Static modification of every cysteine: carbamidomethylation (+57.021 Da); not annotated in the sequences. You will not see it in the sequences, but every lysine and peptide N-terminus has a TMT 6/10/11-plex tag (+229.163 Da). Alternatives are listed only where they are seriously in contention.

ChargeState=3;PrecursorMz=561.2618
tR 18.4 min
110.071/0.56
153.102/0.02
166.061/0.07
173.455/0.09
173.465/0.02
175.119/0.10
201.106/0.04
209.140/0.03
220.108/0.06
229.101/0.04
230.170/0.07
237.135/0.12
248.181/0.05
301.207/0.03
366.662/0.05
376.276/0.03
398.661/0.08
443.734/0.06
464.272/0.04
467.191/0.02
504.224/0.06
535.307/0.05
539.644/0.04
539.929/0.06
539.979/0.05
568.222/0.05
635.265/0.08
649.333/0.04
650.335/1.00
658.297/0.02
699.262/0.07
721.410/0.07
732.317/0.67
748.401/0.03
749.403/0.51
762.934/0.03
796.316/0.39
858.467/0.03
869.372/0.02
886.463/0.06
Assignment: AYADVHPMMM(+15.99)DR
Confidence: 0.70
Other candidates: AYADVHPMM(+15.99)MDR 0.25
Taxon: Homo sapiens
Observed mass: 1680.764 Da
Peak identities (best match): 650.34 b4, 732.32 y6-CH4SO, 110.07 immonium H, 749.40 b5, 796.32 y6, 237.14 internal VH, 175.12 y1, 398.66 y6^2, 635.27 y5-CH4SO, 230.17 cleaved tag, 699.26 y5, 721.41 a5, 886.46 b6, 504.22 y4-CH4SO, 443.73 b6^2, 539.93 precursor-CH4SO^3, 366.66 y6-CH4SO^2, 568.22 y4, 535.31 b3, 201.11 internal PM-CO, 229.10 internal PM, 464.27 b2, 209.14 internal VH-CO, 301.21 b1, 858.47 a6, 467.19 y7^2, 869.37 y7-CH4SO

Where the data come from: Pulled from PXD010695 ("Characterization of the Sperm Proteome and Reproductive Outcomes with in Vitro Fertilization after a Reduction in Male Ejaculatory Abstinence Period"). Sample from Homo sapiens. Protease: trypsin. The fragmentation method was HCD, and the measurements were made on Orbitrap Fusion.